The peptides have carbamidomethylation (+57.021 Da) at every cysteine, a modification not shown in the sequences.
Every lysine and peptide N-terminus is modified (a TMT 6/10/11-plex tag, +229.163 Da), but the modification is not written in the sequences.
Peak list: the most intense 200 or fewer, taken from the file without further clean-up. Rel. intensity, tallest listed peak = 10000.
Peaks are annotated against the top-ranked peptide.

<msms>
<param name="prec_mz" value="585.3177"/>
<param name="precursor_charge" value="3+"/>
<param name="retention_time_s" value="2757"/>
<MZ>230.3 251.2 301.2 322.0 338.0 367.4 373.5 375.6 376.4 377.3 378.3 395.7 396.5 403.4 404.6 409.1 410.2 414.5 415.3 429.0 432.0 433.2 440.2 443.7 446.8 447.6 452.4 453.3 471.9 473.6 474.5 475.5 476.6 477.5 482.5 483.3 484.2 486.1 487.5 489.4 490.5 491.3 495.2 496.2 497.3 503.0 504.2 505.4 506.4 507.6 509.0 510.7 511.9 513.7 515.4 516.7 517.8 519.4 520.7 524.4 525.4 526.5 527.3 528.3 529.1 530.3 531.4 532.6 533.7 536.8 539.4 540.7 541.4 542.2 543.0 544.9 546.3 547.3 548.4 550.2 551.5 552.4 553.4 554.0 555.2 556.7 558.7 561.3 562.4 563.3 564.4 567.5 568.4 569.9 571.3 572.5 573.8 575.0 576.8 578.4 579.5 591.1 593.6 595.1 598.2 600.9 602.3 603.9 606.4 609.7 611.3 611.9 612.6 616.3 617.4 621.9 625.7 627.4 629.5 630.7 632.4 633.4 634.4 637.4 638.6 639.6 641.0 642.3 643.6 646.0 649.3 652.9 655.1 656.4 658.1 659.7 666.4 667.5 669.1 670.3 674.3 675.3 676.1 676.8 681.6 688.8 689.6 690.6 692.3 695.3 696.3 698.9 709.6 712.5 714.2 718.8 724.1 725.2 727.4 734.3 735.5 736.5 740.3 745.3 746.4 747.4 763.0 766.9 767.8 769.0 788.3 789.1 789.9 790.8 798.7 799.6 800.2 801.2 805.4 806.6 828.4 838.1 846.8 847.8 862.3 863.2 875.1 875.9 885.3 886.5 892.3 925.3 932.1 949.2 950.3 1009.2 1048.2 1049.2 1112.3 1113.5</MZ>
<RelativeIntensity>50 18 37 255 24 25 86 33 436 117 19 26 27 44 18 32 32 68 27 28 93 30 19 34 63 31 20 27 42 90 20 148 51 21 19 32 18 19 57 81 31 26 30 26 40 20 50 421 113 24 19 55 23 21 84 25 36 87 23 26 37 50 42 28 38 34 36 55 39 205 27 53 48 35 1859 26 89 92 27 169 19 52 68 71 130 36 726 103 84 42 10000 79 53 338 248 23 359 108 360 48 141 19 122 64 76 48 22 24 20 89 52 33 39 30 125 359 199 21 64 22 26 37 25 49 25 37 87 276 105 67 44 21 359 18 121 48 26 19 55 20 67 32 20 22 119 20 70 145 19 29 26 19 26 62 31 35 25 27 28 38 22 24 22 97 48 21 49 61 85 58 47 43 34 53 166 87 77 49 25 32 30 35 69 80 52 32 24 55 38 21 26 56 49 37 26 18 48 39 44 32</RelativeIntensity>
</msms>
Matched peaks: 376.4 -> y1 +K, 642.3 -> y3 +HE, 322.0 -> y3 2+, 377.3 -> y1 isotope
Interpretation: ALM(+15.99)LAM(+15.99)GYHEK
Probability: 0.90
Alternatives: none in contention
Mods: oxidation on M3 and oxidation on M6; Mass error: +0.2 ppm; Explained intensity: 4%; Backbone bonds with an ion: 2 of 10; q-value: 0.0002; Protein's organism: Homo sapiens; Residues whose order the peaks leave open: A1-Y8, H9-E10

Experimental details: Taxon: Homo sapiens. The sample: run type: fraction series; material: hiPSC-derived pancreatic endocrine cells and adult pancreatic islets (mixed in TMT pool); extract: basic pH reversed-phase peptide fraction. Proteolysis was carried out with trypsin. The peptide ions were fragmented by CID; the mass spectrometer was Orbitrap Fusion. Low-resolution MS/MS; allow 0.5 m/z on fragment masses.